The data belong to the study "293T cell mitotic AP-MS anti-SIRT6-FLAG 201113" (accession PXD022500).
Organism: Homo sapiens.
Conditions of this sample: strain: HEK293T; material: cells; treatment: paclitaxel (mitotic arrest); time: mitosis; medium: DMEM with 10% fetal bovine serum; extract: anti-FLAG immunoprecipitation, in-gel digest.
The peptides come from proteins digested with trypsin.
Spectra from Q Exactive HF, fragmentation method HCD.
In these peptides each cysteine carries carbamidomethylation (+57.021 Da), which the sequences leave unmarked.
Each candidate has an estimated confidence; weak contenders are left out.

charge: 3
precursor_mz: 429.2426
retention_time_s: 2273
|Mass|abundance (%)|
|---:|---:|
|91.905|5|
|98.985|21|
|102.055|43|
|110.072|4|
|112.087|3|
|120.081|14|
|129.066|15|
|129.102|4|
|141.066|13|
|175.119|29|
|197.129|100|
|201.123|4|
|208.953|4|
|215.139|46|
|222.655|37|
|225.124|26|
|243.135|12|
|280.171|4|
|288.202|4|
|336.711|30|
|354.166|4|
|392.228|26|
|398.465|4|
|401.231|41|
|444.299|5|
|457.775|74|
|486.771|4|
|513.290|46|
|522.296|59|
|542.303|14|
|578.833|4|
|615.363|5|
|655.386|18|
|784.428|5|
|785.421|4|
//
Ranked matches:
* ELELELDRLR	99%
Modifications: none | Molecular formula: C55H96N16O19 | Calculated monoisotopic mass: 1284.7038 Da | Mass error: +1.7 ppm | Explained intensity: 73% | Bonds covered: 9 of 9 | Protein: Protein HEXIM1 (HEXIM1, O94992) | Position in protein: 324-333 | Organism: Homo sapiens | Observed mass: 1284.706 Da | Residues whose order the peaks leave open: none
Fragment assignments: 175.12 (y1); 288.20 (y2); 444.30 (y3); 222.66 (y3 2+); 280.17 (y4 2+); 336.71 (y5 2+); 401.23 (y6 2+); 457.78 (y7 2+); 522.30 (y8 2+); 578.83 (y9 2+); 243.14 (b2); 542.30 (y4-NH3); 655.39 (y5-NH3); 784.43 (y6-NH3); 392.23 (y6-H2O 2+); 513.29 (y8-H2O 2+); 225.12 (b2-H2O); 354.17 (b3-H2O); 102.06 (a1); 215.14 (a2); 112.09 (imm R-NH3)